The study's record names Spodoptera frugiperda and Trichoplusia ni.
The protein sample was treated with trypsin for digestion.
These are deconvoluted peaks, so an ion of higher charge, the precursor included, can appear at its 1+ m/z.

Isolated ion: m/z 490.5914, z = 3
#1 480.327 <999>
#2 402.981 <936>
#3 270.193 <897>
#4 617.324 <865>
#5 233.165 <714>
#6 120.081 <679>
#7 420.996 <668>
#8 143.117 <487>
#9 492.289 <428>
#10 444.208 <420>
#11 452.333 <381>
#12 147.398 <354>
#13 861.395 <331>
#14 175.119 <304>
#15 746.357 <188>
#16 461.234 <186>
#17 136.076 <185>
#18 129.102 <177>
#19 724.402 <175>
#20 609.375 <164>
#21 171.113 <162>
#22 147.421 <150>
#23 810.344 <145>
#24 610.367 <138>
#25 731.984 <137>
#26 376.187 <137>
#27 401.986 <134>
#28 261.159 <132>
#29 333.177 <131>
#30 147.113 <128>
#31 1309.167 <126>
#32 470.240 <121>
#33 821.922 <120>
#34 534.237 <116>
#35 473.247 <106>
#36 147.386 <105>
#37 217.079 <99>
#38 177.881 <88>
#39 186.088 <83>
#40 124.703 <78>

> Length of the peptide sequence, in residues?
The peptide has 13 residues.

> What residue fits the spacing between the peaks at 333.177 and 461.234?
The interval measures 128.057 and matches glutamine (Q), residue mass 128.059.

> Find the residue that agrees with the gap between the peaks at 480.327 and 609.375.
The interval measures 129.048 and matches glutamate (E), residue mass 129.043.

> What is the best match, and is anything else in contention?
RIPLEDEGVQGEK
Estimated confidence: secure

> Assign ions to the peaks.
147.113,y_1
333.177,y_3
461.234,y_4
617.324,y_6
746.357,y_7
861.395,y_8
270.193,b_2
480.327,b_4
609.375,b_5
724.402,b_6
129.102,y_1-H2O
444.208,y_4-NH3
175.119,b_3-H2O++
452.333,a_4

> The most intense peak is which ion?
m/z 480.327 is b_4: the first 4 residues (RIPL), charge 1+.

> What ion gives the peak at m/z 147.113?
The ion y_1 accounts for m/z 147.113: the last residue (K), charge 1+.

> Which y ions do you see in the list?
y1, y3, y4, y6, y7 and y8.